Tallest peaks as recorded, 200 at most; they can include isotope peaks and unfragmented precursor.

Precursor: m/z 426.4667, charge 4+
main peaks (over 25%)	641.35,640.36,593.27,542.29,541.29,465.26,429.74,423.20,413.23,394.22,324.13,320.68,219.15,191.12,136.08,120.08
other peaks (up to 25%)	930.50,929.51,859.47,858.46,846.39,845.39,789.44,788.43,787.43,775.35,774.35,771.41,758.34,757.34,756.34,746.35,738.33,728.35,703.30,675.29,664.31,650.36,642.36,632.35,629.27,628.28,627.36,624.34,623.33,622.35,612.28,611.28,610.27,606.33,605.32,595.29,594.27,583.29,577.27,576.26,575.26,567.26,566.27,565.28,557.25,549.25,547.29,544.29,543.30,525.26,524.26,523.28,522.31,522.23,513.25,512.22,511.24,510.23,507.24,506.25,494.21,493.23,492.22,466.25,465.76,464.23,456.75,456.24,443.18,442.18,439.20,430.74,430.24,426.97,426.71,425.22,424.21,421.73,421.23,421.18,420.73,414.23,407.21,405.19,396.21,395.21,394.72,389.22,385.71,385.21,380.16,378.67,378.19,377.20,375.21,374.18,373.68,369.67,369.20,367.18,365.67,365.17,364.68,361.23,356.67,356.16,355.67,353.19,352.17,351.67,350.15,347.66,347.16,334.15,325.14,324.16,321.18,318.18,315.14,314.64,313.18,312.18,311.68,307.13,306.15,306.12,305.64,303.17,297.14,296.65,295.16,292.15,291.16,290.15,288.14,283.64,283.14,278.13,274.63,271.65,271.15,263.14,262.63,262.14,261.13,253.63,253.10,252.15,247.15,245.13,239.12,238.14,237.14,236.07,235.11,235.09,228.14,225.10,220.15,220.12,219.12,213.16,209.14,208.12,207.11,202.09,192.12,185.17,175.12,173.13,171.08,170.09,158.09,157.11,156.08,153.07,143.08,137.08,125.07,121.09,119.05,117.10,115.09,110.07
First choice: ADHVSTYAAFVQTHR - almost certain
Monoisotopic mass: 1701.8223 Da
Precursor error: +9.0 ppm
Intensity explained: 78%
From protein: HLA class II histocompatibility antigen, DP alpha 1 chain (HLA-DPA1, P20036)
Protein positions: 34-48
Protein's organism: Homo sapiens
Observed mass: 1701.838 Da
Stretches of unproven order: A1-H3
Explained peaks: 136.08 [imm(Y)]; 541.29 [y4]; 120.08 [imm(F)]; 640.36 [y5]; 394.22 [y6^2]; 413.23 [y3]; 324.13 [b3]; 429.74 [y7^2]; 191.12 [AF-CO internal]; 593.27 [b6-H2O]; 542.29 [y4 13C]; 465.26 [y8^2]; 423.20 [b4]; 320.68 [y5^2]; 219.15 [FV-CO internal]; 787.43 [y6]; 175.12 [y1]; 219.12 [AF internal]; 611.28 [b6]; 394.72 [y6^2 13C]; 290.15 [AAF internal]; 430.24 [y7^2 13C]; 110.07 [imm(H)]; 524.26 [y4-NH3]; 465.76 [y8^2 13C]; 788.43 [y6 13C]; 312.18 [y2]; 492.22 [b5-H2O]; 207.11 [YA-CO internal]; 306.12 [b3-H2O]; 523.28 [y4-H2O]; 858.46 [y7]; 414.23 [y3 13C]; 756.34 [b7-H2O]; 115.09 [AA-CO internal]; 510.23 [b5]; 235.11 [YA internal]; 137.08 [imm(Y) 13C]; 594.27 [b6-H2O 13C]; 143.08 [AA internal]; 262.63 [y4-NH3^2]; 774.35 [b7]; 247.15 [FV internal]; 623.33 [y5-NH3]; 325.14 [b3 13C]; 253.10 [DH internal]; 121.09 [imm(F) 13C]; 424.21 [b4 13C]; 352.17 [DHV internal]; 262.14 [y4-H2O^2]; 271.15 [y4^2]; 385.71 [y6-NH3^2]; 845.39 [b8]; 405.19 [b4-H2O]; 757.34 [b7-H2O 13C]; 220.15 [FV-CO internal 13C]; 859.47 [y7 13C]; 311.68 [y5-H2O^2]; 775.35 [b7 13C]; 612.28 [b6 13C]; 385.21 [y6-H2O^2]; 543.30 [y4 13C2]; 430.74 [y7^2 13C2]; 622.35 [y5-H2O]; 420.73 [y7-H2O^2]; 192.12 [AF-CO internal 13C]; 228.14 [VQ internal]; 291.16 [AAF internal 13C]; 511.24 [b5 13C]; 239.12 [TH internal]; 297.14 [b6-H2O^2]; 295.16 [y2-NH3]; 220.12 [AF internal 13C]; 583.29 [a6]; 375.21 [FVQ internal]; 318.18 [AFV internal]; 846.39 [b8 13C]; 624.34 [y5-NH3 13C]; 378.67 [b7-H2O^2]; 929.51 [y8]; 313.18 [y2 13C]; 746.35 [a7]; 271.65 [y4^2 13C]; 493.23 [b5-H2O 13C]; 158.09 [y1-NH3]; 421.23 [y7-H2O^2 13C]; 789.44 [y6 13C2]; 208.12 [YA-CO internal 13C]; 307.13 [b3-H2O 13C]; 421.73 [y7-H2O^2 13C2]; 225.10 [DH-CO internal]; 425.22 [HVST internal]; 367.18 [QTH internal]; 439.20 [DHVS internal]; 389.22 [AAFV internal]; 157.11 [y1-H2O]; 758.34 [b7-H2O 13C2]

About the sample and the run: Sampled organism(s): Homo sapiens. Digestion: trypsin. Fragmentation: HCD.